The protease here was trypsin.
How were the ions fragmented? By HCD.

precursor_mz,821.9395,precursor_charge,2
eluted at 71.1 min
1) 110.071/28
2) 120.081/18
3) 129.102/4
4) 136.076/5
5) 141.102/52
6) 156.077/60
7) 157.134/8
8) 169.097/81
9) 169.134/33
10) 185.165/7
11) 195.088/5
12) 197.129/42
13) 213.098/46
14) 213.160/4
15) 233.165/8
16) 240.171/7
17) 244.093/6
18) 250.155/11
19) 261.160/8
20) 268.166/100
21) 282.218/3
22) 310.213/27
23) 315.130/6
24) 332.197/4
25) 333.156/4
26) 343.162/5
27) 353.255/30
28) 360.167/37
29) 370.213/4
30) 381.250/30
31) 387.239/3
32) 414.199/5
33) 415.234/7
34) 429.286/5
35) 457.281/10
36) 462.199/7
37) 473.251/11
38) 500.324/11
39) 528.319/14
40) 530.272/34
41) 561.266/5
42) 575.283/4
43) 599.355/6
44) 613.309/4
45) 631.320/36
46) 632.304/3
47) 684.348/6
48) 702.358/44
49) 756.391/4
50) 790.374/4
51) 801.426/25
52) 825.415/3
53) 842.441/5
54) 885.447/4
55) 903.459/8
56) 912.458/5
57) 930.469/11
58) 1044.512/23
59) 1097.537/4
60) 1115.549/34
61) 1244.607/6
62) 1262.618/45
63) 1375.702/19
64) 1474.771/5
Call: APVIFANEVATGLFGH (90%)
PTMs: none
Calculated mass: 1641.8515 Da
Error: +7.9 ppm
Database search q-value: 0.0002
Fragment annotation: 110.071 is imm(H), 120.081 is imm(F), 141.102 is a2, 156.077 is y1, 169.097 is b2, 169.134 is internal PV-CO, 185.165 is internal VI-CO, 195.088 is y2-H2O, 197.129 is internal PV, 213.098 is y2, 213.160 is internal VI, 233.165 is internal IF-CO, 240.171 is a3, 244.093 is internal NE, 250.155 is b3-H2O, 261.160 is internal IF, 268.166 is b3, 310.213 is internal PVI, 315.130 is internal ANE, 332.197 is internal IFA, 333.156 is internal FAN, 343.162 is internal NEV, 353.255 is a4, 360.167 is y3, 381.250 is b4, 414.199 is internal ANEV, 457.281 is internal PVIF, 462.199 is internal FANE, 473.251 is y4, 500.324 is a5, 528.319 is b5, 530.272 is y5, 599.355 is b6, 613.309 is y6-H2O, 631.320 is y6, 684.348 is y7-H2O, 702.358 is y7, 801.426 is y8, 825.415 is b8-NH3, 842.441 is b8, 912.458 is y9-H2O, 930.469 is y9, 1044.512 is y10, 1097.537 is y11-H2O, 1115.549 is y11, 1244.607 is y12-H2O, 1262.618 is y12, 1375.702 is y13, 1474.771 is y14